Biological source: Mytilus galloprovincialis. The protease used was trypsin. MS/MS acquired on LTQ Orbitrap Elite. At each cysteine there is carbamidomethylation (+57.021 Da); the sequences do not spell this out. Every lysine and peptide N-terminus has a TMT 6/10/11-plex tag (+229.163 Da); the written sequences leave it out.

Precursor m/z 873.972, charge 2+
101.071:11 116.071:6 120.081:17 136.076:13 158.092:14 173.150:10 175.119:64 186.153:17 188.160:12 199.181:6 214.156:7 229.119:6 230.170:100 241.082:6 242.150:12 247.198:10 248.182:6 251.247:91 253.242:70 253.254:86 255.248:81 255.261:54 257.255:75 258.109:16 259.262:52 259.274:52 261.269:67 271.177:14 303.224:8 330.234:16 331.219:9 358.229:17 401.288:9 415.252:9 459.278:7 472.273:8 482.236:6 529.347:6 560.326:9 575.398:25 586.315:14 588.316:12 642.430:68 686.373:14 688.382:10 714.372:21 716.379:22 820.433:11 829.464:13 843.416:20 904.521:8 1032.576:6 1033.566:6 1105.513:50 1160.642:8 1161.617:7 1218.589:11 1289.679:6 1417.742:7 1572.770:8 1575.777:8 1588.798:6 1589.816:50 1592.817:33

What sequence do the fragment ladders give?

Precursor (2+) at m/z 873.972: neutral mass 1745.929 Da.

y series from the C-terminal end, starting value H2O + H+ (19.018):
y1 175.119: +156.101 = R
y3 401.288: +226.169 = a mass that would fit L/I + L/I
y4 529.347: +128.059 = Q
y5 642.430: +113.083 = L/I
y7 904.521: +262.091 = possibly D + F, or M + M
y8 1033.566: +129.045 = E
y9 1161.617: +128.051 = Q
Beyond the last y ion, up to the whole peptide (MH+): 585.32 = an unread stretch

b ions in order from the N-terminus, measured from a proton (1.007):
b1 358.229: +357.222 = Q with the terminal +229.16
b2 415.252: +57.023 = G
b3 472.273: +57.021 = G
b4 586.315: +114.042 = N
b5 714.372: +128.057 = Q
b6 843.416: +129.044 = E
b8 1105.513: +262.097 = possibly D + F, or M + M
b9 1218.589: +113.076 = L/I

Sequence with mass gaps: QGGNQE[262.097]LQ[226.169]R. Read L as L or I.

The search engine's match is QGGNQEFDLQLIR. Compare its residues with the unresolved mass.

- FD: calculated 262.095, observed 262.097
- LI: calculated 226.168, observed 226.169
The peptide's calculated mass is 1745.926 Da.

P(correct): 0.99
Peak identities:
- 230.170: cleaved tag
- 642.430: y5
- 175.119: y1
- 1105.513: b8
- 714.372: b5
- 843.416: b6
- 120.081: imm F
- 358.229: b1
- 330.234: a1
- 158.092: y1-NH3
- 271.177: y2-NH3
- 586.315: b4
- 101.071: imm Q
- 1218.589: b9
- 415.252: b2
- 401.288: y3
- 472.273: b3
- 904.521: y7
- 1161.617: y9
- 529.347: y4
- 1033.566: y8